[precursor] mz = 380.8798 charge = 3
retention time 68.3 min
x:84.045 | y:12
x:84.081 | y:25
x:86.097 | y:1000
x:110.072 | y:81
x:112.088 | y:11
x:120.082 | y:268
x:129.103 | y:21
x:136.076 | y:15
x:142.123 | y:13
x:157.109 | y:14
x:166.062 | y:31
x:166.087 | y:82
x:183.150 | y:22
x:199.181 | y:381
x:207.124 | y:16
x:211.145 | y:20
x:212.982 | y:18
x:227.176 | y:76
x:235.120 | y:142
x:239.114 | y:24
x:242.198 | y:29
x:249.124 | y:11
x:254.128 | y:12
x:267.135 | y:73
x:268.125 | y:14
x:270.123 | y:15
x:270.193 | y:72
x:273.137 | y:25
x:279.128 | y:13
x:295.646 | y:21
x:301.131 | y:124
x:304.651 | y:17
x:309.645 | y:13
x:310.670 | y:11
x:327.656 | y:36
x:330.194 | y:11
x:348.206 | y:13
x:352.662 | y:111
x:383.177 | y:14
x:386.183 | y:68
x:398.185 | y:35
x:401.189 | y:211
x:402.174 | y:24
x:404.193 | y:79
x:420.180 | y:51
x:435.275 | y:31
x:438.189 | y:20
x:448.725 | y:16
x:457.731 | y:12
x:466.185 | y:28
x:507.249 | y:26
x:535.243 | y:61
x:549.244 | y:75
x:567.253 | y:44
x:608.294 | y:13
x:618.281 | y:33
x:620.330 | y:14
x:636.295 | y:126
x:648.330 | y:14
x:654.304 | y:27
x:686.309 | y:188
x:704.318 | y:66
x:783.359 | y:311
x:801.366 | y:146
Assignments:
166.087,y1+ +F
267.135,y2+ +T
404.193,y3+ +H
567.253,y4+ +Y
704.318,y5+ +H
352.662,y5++
801.366,y6+ +P
401.189,y6++
457.731,y7++ +L
227.176,b2+ +LI
249.124,y2-H2O+
386.183,y3-H2O+
549.244,y4-H2O+
686.309,y5-H2O+
783.359,y6-H2O+
448.725,y7-H2O++
199.181,a2+
183.150,int. LP-CO
207.124,int. PH-CO
211.145,int. LP
235.120,int. PH
239.114,int. HT
273.137,int. HY-CO
301.131,int. HY
348.206,int. LPH
398.185,int. PHY
438.189,int. HYH
535.243,int. PHYH
636.295,int. PHYHT
86.097,immonium L/I
110.072,immonium H
120.082,immonium F
136.076,immonium Y
Leading candidate: LILPHYHTF (prob. 0.99)
Modified residues: none
Formula: C57H81N13O12
Calculated mass: 1139.6128 Da
Error: +4.2 ppm
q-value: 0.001
Protein: Protein FAM50B (FAM50B, Q9Y247)
Species: Homo sapiens
Neutral mass: 1139.618 Da

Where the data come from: The sample originates from Homo sapiens. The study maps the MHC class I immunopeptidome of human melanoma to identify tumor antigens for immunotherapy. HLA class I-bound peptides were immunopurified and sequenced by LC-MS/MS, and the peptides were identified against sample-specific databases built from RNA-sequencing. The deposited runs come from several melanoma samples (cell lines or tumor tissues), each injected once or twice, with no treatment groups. The sample: extract: MHC class I immunoprecipitated peptides. Was there a digestion step? No, the peptides were measured without protease treatment. The instrument in this experiment was orbitrap.